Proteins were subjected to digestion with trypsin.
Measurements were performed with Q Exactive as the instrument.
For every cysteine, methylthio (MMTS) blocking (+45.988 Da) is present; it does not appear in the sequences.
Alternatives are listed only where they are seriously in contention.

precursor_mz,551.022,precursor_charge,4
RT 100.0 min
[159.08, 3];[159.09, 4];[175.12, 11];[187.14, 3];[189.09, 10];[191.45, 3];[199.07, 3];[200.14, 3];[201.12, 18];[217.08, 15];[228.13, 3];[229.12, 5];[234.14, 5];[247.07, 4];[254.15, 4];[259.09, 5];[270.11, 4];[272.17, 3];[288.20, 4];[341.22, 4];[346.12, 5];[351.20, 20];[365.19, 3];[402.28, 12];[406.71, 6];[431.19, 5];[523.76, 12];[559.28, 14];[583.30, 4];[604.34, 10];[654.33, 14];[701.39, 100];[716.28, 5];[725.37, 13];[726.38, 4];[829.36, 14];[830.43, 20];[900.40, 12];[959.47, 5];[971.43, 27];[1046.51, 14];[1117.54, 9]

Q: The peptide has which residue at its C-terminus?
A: Arginine, written R.

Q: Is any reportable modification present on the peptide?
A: No.

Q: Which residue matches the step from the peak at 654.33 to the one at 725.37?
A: The gap equals 71.04 and corresponds to alanine (A), which has a residue mass of 71.04.

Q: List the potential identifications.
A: AALNHFAMDIASEEPSDKVR (confident, 99%)

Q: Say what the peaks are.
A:
internal-AS	159.08
y1	175.12
internal-SE-CO	189.09
internal-SE-H2O	199.07
internal-LN-CO	200.14
internal-DI-CO	201.12
internal-SE	217.08
internal-LN	228.13
internal-DI	229.12
internal-MD	247.07
internal-EE	259.09
internal-SEE	346.12
y6^2+	351.20
internal-LNH	365.19
y3	402.28
y7-H2O^2+	406.71
y9^2+	523.76
y10^2+	559.28
y5	604.34
b6	654.33
y6	701.39
b7	725.37
y7	830.43
b17^2+	900.40
y8	959.47
b9	971.43
y9	1046.51
y10	1117.54

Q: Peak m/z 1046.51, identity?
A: Ion y9 is the peak at m/z 1046.51: the last 9 residues (SEEPSDKVR), charge 1+.